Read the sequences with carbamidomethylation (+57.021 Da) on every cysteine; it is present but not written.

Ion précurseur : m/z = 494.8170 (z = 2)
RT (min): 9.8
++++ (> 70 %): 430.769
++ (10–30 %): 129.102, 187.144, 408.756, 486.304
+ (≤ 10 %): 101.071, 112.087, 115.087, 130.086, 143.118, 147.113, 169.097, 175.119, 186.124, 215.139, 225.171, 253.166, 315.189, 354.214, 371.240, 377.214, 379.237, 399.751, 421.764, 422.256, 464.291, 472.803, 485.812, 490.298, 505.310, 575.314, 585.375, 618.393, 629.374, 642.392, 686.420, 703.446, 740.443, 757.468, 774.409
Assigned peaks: [(147.113, "y1"), (505.310, "y4"), (618.393, "y5"), (215.139, "b2"), (371.240, "b3"), (585.375, "b5"), (686.420, "b6"), (421.764, "b7^2+"), (129.102, "y1-18"), (130.086, "y1-17"), (757.468, "y6-17"), (379.237, "y6-17^2+"), (354.214, "b3-17"), (187.144, "a2"), (485.812, "p-18^2+"), (486.304, "p-17^2+"), (112.087, "Imm-R-17")]
Proposed peptide: TLRITTRK (near certain)
Modified residues: none
Molecular formula: C42H81N15O12
Theoretical neutral mass: 987.6189 Da
Matched intensity: 35%
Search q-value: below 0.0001
Protein match: Small ribosomal subunit protein uS10 (Rps20, P60867)
Protein positions: 60-67
Taxon: Mus musculus
Neutral mass: 987.619 Da
Residues whose order the peaks leave open: T1-L2

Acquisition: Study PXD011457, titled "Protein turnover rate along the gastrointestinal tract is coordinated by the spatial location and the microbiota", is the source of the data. Derived from Mus musculus. The peptides come from proteins digested with trypsin. Fragmented using HCD.